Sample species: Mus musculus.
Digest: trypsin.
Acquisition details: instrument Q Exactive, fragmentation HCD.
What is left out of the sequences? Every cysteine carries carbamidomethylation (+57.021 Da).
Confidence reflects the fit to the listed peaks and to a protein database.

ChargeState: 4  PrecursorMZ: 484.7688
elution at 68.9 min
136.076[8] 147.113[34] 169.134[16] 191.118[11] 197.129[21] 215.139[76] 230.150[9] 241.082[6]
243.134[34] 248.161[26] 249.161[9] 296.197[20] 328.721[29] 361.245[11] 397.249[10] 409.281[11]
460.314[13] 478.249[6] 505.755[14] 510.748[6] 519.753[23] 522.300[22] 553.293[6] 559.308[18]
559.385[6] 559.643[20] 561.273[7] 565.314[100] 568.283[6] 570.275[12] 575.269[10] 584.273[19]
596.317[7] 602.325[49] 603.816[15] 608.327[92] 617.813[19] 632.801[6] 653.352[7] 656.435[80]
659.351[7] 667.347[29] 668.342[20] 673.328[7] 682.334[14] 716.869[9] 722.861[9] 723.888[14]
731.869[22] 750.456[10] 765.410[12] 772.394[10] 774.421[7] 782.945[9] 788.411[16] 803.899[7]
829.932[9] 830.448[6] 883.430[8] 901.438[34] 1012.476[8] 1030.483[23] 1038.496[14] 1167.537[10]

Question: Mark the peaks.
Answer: 147.113 y_1 +K, 248.161 y_2 +T, 361.245 y_3 +L, 460.314 y_4 +V, 559.385 y_5 +V, 656.435 y_6 +P, 328.721 y_6++, 397.249 y_7++ +H, 782.945 y_14++, 522.300 y_14+++, 565.314 y_15+++ +E, 608.327 y_16+++ +E, 243.134 b_2 +LE, 788.411 b_14++, 230.150 y_2-H2O, 215.139 a_2, 169.134 int PV-CO, 197.129 int PV, 296.197 int PVV, 409.281 int PVVL

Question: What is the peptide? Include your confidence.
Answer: LEEATRVSQEHPVVLTK - confident

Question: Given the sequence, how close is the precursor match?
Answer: Theoretical m/z = 484.7679, thus error = +1.8 ppm.

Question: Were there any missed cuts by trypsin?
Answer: 1 left uncut: after R6.

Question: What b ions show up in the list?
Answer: b2 and b14.